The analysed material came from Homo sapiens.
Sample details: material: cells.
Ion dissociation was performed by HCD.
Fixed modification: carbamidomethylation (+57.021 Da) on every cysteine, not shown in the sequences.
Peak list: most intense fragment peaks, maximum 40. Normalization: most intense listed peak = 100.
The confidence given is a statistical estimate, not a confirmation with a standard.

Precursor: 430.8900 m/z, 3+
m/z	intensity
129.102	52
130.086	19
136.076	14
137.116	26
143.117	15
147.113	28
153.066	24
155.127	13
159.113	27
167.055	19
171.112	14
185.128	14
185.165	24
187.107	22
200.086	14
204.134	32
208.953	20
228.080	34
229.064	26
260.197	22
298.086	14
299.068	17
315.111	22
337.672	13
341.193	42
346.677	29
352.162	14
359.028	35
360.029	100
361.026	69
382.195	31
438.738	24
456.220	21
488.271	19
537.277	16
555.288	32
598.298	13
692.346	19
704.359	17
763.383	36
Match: (ac)-ICVLAHVDHGK [99%]
PTMs: acetylation on the N-terminus
Formula: C56H91N17O16S
Calculated monoisotopic mass: 1289.6550 Da
Error: -5.3 ppm
Matched intensity: 43%
Measured neutral mass: 1289.648 Da
Residues the ladder does not order: I1-C2
Peaks accounted for: 129.102: y1-H2O, 130.086: y1-NH3, 147.113: y1, 187.107: y2-NH3, 204.134: y2, 337.672: y6-H2O^2, 341.193: y3, 346.677: y6^2, 352.162: HVD internal, 382.195: y7^2, 438.738: y8^2, 456.220: y4, 488.271: y9^2, 537.277: y5-H2O, 555.288: y5, 692.346: y6, 763.383: y7